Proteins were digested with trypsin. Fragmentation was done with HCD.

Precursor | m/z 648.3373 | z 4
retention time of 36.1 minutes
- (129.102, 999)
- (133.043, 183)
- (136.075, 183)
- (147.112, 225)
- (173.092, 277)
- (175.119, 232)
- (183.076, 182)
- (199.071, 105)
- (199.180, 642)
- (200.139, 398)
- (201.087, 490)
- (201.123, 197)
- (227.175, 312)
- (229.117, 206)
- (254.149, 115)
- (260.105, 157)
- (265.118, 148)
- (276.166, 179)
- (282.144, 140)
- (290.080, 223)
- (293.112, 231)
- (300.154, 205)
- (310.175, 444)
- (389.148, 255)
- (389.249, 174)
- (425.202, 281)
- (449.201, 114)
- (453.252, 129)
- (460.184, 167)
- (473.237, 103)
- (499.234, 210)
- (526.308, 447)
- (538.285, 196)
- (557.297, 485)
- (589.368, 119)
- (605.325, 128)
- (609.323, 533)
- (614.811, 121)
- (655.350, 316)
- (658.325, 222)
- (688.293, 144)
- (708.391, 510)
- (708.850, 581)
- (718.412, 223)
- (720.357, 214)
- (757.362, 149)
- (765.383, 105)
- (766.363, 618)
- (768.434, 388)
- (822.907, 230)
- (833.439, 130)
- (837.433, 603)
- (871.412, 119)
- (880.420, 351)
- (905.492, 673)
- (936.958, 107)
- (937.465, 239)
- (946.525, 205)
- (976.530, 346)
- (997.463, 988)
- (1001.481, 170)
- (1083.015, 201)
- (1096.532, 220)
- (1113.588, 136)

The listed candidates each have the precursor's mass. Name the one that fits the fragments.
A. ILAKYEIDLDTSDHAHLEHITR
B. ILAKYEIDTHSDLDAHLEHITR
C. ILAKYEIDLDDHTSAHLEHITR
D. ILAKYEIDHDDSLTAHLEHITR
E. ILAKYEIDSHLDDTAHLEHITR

A (ILAKYEIDLDTSDHAHLEHITR).

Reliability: 99%
Fragment matches:
y1	175.119
y2	276.166
y3	389.249
y4	526.308
y5	655.350
y6	768.434
y7	905.492
y7²⁺	453.252
y8	976.530
y9	1113.588
y9²⁺	557.297
y10²⁺	614.811
y11²⁺	658.325
y12²⁺	708.850
y13²⁺	766.363
y14²⁺	822.907
y15²⁺	880.420
y16²⁺	936.958
y17²⁺	1001.481
y18²⁺	1083.015
b2	227.175
b5	589.368
b6	718.412
b8	946.525
y13-H2O²⁺	757.362
y15-H2O²⁺	871.412
a2	199.180
AK internal	200.139
ID-CO internal	201.123
ID internal	229.117
YE-CO internal	265.118
YE internal	293.112
Imm-Y	136.075
y16²⁺ iso1	937.465